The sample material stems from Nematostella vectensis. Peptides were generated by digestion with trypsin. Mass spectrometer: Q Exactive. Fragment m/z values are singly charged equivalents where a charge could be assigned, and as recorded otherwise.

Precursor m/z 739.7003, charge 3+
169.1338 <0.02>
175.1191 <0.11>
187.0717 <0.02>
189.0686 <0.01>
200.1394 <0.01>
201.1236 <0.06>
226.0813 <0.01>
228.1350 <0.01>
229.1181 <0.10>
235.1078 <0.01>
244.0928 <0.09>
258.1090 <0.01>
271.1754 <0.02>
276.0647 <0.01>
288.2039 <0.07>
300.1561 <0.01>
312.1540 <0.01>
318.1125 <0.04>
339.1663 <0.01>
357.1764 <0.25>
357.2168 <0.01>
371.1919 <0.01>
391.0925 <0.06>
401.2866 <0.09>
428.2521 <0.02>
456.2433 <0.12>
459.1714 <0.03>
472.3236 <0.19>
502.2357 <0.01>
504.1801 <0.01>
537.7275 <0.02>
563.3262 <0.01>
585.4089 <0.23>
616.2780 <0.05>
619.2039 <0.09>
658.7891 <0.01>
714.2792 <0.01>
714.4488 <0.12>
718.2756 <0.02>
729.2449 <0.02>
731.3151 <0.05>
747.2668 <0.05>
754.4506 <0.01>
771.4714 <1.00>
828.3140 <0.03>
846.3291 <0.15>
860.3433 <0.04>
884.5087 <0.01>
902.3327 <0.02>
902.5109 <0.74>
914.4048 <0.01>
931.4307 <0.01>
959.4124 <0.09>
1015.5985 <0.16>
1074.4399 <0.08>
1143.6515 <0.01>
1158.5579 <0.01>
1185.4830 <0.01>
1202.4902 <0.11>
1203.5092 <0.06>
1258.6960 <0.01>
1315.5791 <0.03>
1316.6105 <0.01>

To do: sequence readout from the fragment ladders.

The neutral mass of the precursor (m/z 739.7003, 3+) is 2216.079 Da.

The y series goes from the C-terminus, and its starting value is water plus a proton (19.018):
y1 175.1191: +156.1013 = R
y2 288.2039: +113.0848 = L/I
y3 401.2866: +113.0827 = L/I
y4 472.3236: +71.0370 = A
y5 585.4089: +113.0853 = L/I
y6 714.4488: +129.0399 = E
y7 771.4714: +57.0226 = G
y8 902.5109: +131.0395 = M
y9 1015.5985: +113.0876 = L/I
y10 1143.6515: +128.0530 = Q
Remaining mass between the last y ion and MH+: 1073.43 = a gap that this step does not resolve

b series, read from the N-terminus, starting from a proton (1.007):
b2 229.1181: +228.1108 = maybe D + L/I, or E + V, or M + P; order not shown
b3 357.1764: +128.0583 = Q
b4 456.2433: +99.0669 = V
b5 616.2780: +160.0347 = C(+57.02)
b7 846.3291: +230.0511 = perhaps D + D
b8 959.4124: +113.0833 = L/I
b9 1074.4399: +115.0275 = D
b10 1202.4902: +128.0503 = Q
b11 1315.5791: +113.0889 = L/I

Combined: (228.1108 Da)QVC[+57.0215](230.0511 Da)LDQLMGELALLR. These steps give only the mass of each gap. Leu and Ile weigh the same, so both are written L.

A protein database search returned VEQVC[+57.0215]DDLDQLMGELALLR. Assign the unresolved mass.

VE weighs 228.111, for the gap of 228.1108.
DD weighs 230.054, for the gap of 230.0511.
Total: 2216.082 Da calculated, 2216.079 Da from the precursor.

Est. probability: 99%
Peaks accounted for: y1 at 175.1191 | internal-GE at 187.0717 | internal-MG at 189.0686 | internal-QV-CO at 200.1394 | a2 at 201.1236 | internal-QV at 228.1350 | b2 at 229.1181 | internal-DQ at 244.0928 | internal-EQ at 258.1090 | y2-NH3 at 271.1754 | internal-C[+57.0215]D at 276.0647 | y2 at 288.2039 | internal-GEL at 300.1561 | internal-MGE at 318.1125 | b3-H2O at 339.1663 | b3 at 357.1764 | internal-GELA at 371.1919 | internal-C[+57.0215]DD at 391.0925 | y3 at 401.2866 | a4 at 428.2521 | b4 at 456.2433 | internal-DDLD at 459.1714 | y4 at 472.3236 | y10-H2O(2+) at 563.3262 | y5 at 585.4089 | b5 at 616.2780 | b6-NH3 at 714.2792 | y6 at 714.4488 | y7-NH3 at 754.4506 | y7 at 771.4714 | b7-H2O at 828.3140 | b7 at 846.3291 | y8-H2O at 884.5087 | y8 at 902.5109 | b8 at 959.4124 | y9 at 1015.5985 | b9 at 1074.4399 | y10 at 1143.6515 | b10-NH3 at 1185.4830 | b10 at 1202.4902 | b11 at 1315.5791